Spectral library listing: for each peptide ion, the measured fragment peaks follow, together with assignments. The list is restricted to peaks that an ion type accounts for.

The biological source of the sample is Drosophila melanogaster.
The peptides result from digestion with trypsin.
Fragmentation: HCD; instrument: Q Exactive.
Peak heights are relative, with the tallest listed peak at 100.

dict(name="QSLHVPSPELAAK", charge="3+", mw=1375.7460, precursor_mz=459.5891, moz=[812.447,731.389,715.387,628.365,548.281,531.313,466.243,449.213,448.230,421.221,411.222,402.272,340.187,314.686,311.171,289.187,218.150,200.139,147.113,130.086,129.102,110.071,101.071], ab=[28,17,15,55,82,15,19,76,31,30,15,21,25,16,17,24,20,17,53,38,78,100,15], ion=["y8+","b7-H2O+","y7+","y6+","b5-NH3+","y5+","b4+","b4-NH3+","b4-H2O+","HVPS internal","PELA internal","y4+","PEL internal","y6++","b3-H2O+","y3+","y2+","y2-H2O+","y1+","y1-NH3+","y1-H2O+","Imm-H","a1+"])
Conf.: 99%

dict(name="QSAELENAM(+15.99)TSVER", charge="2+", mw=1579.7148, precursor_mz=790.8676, moz=[1301.630,1230.593,1165.546,1101.552,1052.472,988.467,923.421,859.424,809.375,781.860,738.343,639.291,591.307,511.248,490.262,416.176,399.148,398.166,304.160,288.117,287.134,270.108,269.124,216.098,198.087,188.103,175.119,102.055,101.071], ab=[14,18,20,27,100,41,34,37,15,26,18,15,21,15,17,13,34,35,17,13,16,18,18,31,23,13,63,29,27], ion=["y12-CH4SO+","y11-CH4SO+","y10+","y10-CH4SO+","y9+","y9-CH4SO+","y8+","y8-CH4SO+","y7+","p-H2O++","y6+","y11-NH3++","y5+","b5-H2O+","y4+","b4+","b4-NH3+","b4-H2O+","y2+","SAE internal","b3+","b3-NH3+","b3-H2O+","b2+","b2-H2O+","a2+","y1+","Imm-E","a1+"])
Conf.: 95%

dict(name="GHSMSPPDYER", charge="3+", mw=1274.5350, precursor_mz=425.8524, moz=[679.304,582.251,500.192,482.182,467.225,388.683,282.120,264.109,195.088,175.119,158.092,136.076,110.072,102.055], ab=[100,38,50,42,74,16,28,14,56,66,11,93,32,30], ion=["y5+","y4+","b5+","b5-H2O+","y3+","y6++","b3+","b3-H2O+","b2+","y1+","y1-NH3+","Imm-Y","Imm-H","Imm-E"])
Conf.: 99%